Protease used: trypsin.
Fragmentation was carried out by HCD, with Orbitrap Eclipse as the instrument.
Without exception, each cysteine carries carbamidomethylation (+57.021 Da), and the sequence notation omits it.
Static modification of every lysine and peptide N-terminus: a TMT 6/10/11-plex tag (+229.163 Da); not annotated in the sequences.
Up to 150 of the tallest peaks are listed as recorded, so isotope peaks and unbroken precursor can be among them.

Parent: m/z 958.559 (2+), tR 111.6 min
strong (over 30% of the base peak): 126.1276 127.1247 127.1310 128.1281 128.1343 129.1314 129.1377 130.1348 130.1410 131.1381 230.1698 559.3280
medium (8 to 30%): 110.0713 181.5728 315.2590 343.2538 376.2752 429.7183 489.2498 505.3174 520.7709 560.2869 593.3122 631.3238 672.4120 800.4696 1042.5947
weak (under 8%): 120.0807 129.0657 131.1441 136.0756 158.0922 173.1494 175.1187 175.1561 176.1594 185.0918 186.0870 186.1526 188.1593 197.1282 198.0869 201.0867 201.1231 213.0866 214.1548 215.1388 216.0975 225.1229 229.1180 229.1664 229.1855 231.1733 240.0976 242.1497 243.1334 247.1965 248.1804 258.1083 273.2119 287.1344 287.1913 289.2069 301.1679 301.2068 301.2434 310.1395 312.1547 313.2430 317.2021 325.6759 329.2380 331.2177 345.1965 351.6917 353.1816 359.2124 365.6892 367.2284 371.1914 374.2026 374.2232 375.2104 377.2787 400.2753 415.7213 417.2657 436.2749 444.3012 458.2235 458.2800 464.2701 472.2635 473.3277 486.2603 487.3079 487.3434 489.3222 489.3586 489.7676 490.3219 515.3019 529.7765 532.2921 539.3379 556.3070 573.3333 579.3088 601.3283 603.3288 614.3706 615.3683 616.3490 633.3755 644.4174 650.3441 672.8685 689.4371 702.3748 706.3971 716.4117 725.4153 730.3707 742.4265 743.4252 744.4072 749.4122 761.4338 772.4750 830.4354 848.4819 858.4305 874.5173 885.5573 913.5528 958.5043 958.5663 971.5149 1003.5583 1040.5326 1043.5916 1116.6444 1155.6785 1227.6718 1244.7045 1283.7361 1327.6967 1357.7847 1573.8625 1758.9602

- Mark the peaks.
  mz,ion
126.1276,tag reporter
127.1247,tag reporter
127.1310,tag reporter
128.1281,tag reporter
128.1343,tag reporter
129.1314,tag reporter
129.1377,tag reporter
130.1348,tag reporter
130.1410,tag reporter
131.1381,tag reporter
131.1441,tag reporter
230.1698,cleaved tag
231.1733,cleaved tag iso1
315.2590,a1
343.2538,b1
353.1816,int. QIE-H2O
371.1914,int. QIE
376.2752,y1
377.2787,y1 iso1
444.3012,b2
458.2235,int. TDIQ
487.3079,y2-H2O
505.3174,y2
559.3280,b3
615.3683,y3-H2O
616.3490,y3-NH3
633.3755,y3
644.4174,a4
672.4120,b4
743.4252,y4-H2O
744.4072,y4-NH3
761.4338,y4
772.4750,a5
800.4696,b5
874.5173,y5
885.5573,a6
913.5528,b6
1003.5583,y6
1042.5947,b7
1043.5916,b7 iso1
1116.6444,y7
1155.6785,b8
1227.6718,y8-NH3
1244.7045,y8
1283.7361,b9
1357.7847,y9
1573.8625,y11

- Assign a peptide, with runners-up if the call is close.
  #1 LTDIQIELQQEK 0.99

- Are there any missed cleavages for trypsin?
  Zero missed sites.

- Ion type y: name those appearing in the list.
  y1, y2, y3, y4, y5, y6, y7, y8, y9 and y11.

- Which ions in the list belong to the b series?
  b1, b2, b3, b4, b5, b6, b7, b8 and b9.

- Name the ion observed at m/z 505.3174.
  Assignment for m/z 505.3174: y2, i.e. the last 2 residues (EK), charge 1+.